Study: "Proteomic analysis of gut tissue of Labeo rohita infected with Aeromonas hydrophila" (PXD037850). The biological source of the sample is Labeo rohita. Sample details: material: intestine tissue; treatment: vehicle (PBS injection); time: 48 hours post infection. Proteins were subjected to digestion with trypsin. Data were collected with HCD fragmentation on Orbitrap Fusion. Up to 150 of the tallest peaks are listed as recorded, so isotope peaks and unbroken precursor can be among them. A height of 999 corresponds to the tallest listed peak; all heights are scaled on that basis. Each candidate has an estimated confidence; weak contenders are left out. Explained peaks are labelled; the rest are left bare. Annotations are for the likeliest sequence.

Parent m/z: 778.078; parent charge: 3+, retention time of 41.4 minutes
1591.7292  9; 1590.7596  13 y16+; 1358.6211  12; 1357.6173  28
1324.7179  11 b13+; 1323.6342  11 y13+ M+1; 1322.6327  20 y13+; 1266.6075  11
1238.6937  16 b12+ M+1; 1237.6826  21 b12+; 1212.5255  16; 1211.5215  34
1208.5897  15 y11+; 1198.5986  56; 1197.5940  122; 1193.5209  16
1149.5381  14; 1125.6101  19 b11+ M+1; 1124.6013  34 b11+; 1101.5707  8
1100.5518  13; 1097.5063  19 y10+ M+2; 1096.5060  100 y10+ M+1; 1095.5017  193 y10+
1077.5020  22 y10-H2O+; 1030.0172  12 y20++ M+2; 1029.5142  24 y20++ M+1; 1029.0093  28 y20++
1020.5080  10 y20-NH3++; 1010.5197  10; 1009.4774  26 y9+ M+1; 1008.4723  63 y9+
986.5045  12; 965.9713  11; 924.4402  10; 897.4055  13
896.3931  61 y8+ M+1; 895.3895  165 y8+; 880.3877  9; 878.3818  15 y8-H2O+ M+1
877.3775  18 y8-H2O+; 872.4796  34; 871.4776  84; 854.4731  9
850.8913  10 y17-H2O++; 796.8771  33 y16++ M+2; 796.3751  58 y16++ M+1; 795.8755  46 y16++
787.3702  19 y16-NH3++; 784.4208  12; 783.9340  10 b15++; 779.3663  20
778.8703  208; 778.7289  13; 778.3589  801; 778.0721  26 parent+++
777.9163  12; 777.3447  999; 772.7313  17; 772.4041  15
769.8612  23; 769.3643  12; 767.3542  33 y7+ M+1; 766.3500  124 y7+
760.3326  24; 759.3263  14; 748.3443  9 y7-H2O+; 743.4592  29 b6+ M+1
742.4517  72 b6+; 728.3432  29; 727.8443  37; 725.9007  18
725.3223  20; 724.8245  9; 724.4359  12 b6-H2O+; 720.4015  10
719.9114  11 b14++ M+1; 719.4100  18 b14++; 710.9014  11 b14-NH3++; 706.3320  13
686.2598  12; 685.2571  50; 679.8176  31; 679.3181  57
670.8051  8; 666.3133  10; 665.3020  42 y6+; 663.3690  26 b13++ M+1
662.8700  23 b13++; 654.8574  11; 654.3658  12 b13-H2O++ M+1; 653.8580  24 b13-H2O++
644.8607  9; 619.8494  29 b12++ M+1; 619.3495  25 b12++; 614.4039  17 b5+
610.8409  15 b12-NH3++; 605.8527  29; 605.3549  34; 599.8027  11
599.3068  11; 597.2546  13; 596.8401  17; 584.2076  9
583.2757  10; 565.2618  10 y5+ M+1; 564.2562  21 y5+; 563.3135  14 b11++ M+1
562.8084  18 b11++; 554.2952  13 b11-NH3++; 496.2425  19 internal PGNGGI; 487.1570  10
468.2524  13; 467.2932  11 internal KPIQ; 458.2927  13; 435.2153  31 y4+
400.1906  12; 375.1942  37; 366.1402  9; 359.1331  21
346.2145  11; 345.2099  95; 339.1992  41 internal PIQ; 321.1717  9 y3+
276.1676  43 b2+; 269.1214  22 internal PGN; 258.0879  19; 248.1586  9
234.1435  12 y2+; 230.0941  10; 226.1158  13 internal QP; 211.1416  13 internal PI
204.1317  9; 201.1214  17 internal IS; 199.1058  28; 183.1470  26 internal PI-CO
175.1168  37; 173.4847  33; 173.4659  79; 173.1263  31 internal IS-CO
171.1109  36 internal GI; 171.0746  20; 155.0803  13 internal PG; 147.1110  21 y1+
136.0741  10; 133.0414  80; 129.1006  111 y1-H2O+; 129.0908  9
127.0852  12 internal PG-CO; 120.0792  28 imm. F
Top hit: FKKPIQPGNGGISIETTENSSK [high]
Chemical formula: C101H166N28O35 | Explained intensity: 38% | Backbone bonds with an ion: 15 of 21 | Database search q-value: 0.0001 | Order not shown by the fragments: F1-K2, K3-I5, P7-N9